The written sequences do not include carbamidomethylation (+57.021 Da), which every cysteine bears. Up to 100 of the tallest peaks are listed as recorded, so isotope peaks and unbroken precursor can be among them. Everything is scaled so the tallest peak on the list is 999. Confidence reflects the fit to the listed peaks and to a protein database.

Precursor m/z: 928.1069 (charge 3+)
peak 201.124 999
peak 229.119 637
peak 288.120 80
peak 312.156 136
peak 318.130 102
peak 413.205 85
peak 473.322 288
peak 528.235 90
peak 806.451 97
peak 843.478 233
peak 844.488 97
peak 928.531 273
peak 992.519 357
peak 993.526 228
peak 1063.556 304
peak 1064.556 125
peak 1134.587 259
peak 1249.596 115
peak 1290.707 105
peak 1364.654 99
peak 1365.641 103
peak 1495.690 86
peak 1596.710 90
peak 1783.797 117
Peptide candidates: {"DLTTDVELLGETMDDAAGEAFDKVAR": "fairly confident, 90%"}
Modified residues: none
Explained intensity: 80%
Cleavages seen: 9 of 25
Order not fixed by the main ion series: D1-L2, T3-E11, G18-E19, A20-D22, K23-R26
Labelled peaks:
473.322 → y4
806.451 → y7
992.519 → y9
1063.556 → y10
1134.587 → y11
1364.654 → y13
1495.690 → y14
1596.710 → y15
229.119 → b2
312.156 → b3-H2O
413.205 → b4-H2O
528.235 → b5-H2O
201.124 → a2
288.120 → int(GET)
318.130 → int(TTD)
993.526 → y9 13C
1064.556 → y10 13C

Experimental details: Derived from Microbacterium sp. Sample details: strain: HG3. Peptides were produced with trypsin as the protease. The mass spectrometer was Q Exactive HF.